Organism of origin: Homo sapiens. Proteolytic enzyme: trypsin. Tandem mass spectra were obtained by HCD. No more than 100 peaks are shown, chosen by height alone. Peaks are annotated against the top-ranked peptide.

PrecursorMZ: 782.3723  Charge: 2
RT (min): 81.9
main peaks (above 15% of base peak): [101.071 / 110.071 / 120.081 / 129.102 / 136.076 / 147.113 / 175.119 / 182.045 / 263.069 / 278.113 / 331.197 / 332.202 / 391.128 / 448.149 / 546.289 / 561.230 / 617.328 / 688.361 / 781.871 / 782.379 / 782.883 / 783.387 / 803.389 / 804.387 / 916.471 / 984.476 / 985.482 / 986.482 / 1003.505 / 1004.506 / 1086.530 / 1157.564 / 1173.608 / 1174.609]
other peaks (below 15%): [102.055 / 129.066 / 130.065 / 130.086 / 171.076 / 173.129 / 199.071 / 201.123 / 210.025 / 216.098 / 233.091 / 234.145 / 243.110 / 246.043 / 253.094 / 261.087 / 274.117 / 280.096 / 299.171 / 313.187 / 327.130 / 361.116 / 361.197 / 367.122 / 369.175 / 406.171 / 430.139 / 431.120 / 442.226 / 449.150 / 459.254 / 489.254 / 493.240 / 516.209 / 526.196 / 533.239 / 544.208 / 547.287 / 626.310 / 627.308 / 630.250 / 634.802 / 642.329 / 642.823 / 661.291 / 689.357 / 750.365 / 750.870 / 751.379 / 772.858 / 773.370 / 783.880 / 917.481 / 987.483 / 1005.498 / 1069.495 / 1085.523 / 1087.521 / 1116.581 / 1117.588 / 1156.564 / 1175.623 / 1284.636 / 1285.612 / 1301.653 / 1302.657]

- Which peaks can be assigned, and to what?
  147.113 = y1 +K, 234.145 = y2 +S, 331.197 = y3 +P, 459.254 = y4 +Q, 546.289 = y5 +S, 617.328 = y6 +A, 688.361 = y7 +A, 803.389 = y8 +D, 916.471 = y9 +L, 1003.505 = y10 +S, 1116.581 = y11 +L, 1173.608 = y12 +G, 263.069 = b2 +DM(+15.99), 391.128 = b3 +Q, 448.149 = b4 +G, 561.230 = b5 +L, 129.102 = y1-H2O, 130.086 = y1-NH3, 313.187 = y3-H2O, 442.226 = y4-NH3, 1284.636 = y13-NH3, 642.329 = y13-H2O++, 199.071 = b2-CH4SO, 327.130 = b3-CH4SO, 430.139 = b4-H2O, 431.120 = b4-NH3, 544.208 = b5-NH3, 630.250 = b6-H2O, 533.239 = a5, 750.365 = parent-CH4SO++, 773.370 = parent-H2O++, 173.129 = internal LS-CO, 201.123 = internal LS, 216.098 = internal SQ, 299.171 = internal QGL, 101.071 = imm Q, 332.202 = y3 iso1, 449.150 = b4 iso1, 750.870 = parent-CH4SO++ iso1, 751.379 = parent-CH4SO++ iso2, 804.387 = y8 iso1, 917.481 = y9 iso1, 1004.506 = y10 iso1, 1117.588 = y11 iso1, 1174.609 = y12 iso1

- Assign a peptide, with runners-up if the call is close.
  {"DM(+15.99)QGLSLDAASQPSK": 0.99}

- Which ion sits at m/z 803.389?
  m/z 803.389 is labelled y8, which refers to the last 8 residues (DAASQPSK), charge 1+.

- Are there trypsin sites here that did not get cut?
  The peptide contains none.

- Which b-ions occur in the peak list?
  b2, b3, b4 and b5.